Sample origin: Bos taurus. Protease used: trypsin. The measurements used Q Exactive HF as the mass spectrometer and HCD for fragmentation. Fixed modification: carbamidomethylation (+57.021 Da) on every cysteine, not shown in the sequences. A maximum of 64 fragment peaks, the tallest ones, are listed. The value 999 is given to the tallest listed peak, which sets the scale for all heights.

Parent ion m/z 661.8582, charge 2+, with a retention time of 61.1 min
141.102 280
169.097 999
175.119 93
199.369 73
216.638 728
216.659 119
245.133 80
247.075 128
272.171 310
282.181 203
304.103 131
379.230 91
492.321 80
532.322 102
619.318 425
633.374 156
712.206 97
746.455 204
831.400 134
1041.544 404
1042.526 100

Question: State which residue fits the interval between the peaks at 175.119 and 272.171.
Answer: It works out to 97.052, which fits proline (P) (residue mass 97.053).

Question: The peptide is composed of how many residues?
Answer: 12 residues in total.

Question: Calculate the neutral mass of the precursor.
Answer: 1321.702 Da, which is the difference m/z − 1.00728 multiplied by 2.

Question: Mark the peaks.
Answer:
- y(1)+, 175.119
- y(2)+, 272.171
- y(5)+, 619.318
- y(7)+, 831.400
- y(9)+, 1041.544
- b(2)+, 169.097
- b(3)+, 282.181
- b(4)+, 379.230
- b(5)+, 492.321
- a(2)+, 141.102

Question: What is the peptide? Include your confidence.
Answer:
- PAIPIPDPYSPR: 99%

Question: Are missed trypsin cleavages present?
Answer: None present.

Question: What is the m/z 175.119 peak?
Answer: m/z 175.119 is due to y(1)+, that is, the last residue (R), charge 1+.

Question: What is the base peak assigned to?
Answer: For m/z 169.097, the assignment is b(2)+: the first 2 residues (PA), charge 1+.